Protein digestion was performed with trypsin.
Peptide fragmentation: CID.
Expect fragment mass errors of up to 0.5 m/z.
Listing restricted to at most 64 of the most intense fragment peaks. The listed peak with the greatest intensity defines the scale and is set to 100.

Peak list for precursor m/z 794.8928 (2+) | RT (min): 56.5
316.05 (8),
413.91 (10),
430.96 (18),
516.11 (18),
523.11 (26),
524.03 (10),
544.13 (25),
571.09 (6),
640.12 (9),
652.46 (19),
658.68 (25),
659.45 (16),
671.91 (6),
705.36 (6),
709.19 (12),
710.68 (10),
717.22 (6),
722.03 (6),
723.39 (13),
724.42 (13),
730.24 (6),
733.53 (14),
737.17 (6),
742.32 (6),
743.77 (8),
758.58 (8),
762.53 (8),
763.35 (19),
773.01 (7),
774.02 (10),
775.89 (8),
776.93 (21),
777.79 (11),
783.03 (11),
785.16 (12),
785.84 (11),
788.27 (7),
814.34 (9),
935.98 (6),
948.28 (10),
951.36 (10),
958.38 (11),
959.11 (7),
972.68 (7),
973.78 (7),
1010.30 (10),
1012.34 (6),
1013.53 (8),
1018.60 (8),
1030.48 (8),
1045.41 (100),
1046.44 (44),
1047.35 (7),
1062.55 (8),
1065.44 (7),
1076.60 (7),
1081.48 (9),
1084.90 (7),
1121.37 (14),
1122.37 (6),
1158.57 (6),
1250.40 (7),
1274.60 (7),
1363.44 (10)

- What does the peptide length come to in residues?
  Its length is 13 residues.

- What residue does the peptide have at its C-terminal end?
  R = arginine.

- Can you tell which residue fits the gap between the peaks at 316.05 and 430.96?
  Peak-to-peak difference 114.91; matches aspartate (D), residue mass 115.03.

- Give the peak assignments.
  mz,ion
652.46,y5
723.39,y6
948.28,y8
1045.41,y9
523.11,y9^2
1158.57,y10
316.05,b2
430.96,b3
544.13,b4
1065.44,b9
705.36,y6-H2O
516.11,a4
785.84,precursor-H2O^2
1046.44,y9 isotope

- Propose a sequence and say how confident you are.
  WEDLPPQAQSYVR, 99%

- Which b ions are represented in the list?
  b2, b3, b4 and b9.

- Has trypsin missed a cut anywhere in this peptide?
  No.

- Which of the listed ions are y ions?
  y5, y6, y8, y9 and y10.

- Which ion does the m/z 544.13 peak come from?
  The annotation at m/z 544.13 is b4, which stands for the first 4 residues (WEDL), charge 1+.